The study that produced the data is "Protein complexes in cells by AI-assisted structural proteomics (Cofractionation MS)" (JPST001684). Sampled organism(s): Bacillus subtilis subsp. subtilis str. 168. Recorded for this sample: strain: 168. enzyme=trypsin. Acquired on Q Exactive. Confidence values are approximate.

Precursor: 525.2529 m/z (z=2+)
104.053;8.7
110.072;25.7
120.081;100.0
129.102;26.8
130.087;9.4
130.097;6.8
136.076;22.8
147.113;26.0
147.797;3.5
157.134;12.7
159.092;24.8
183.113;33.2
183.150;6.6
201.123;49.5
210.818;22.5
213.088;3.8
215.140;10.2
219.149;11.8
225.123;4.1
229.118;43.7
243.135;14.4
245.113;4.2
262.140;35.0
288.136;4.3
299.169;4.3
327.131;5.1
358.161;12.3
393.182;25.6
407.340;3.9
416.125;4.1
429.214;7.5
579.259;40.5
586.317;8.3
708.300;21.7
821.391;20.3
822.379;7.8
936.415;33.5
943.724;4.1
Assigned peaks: 147.11 is y1 +K | 262.14 is y2 +D | 393.18 is y3 +M | 579.26 is y4 +W | 708.30 is y5 +E | 821.39 is y6 +I | 936.42 is y7 +D | 229.12 is b2 +LD | 129.10 is y1-H2O | 130.09 is y1-NH3 | 245.11 is y2-NH3 | 201.12 is a2 | 215.14 is int(IE-CO) | 225.12 is int(IE-H2O) | 243.14 is int(IE) | 358.16 is int(DIE) | 429.21 is int(IEW) | 104.05 is immonium M | 159.09 is immonium W
Matches:
  LDIEWMDK | high
PTMs: none
Monoisotopic mass: 1048.4899 Da
Share of listed intensity explained: 59%
Bond coverage: 7 of 7
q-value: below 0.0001
Protein: Acetyl-coenzyme A synthetase (acsA, P39062)
Protein positions: 198-205
Taxon: Bacillus subtilis
Observed mass: 1048.491 Da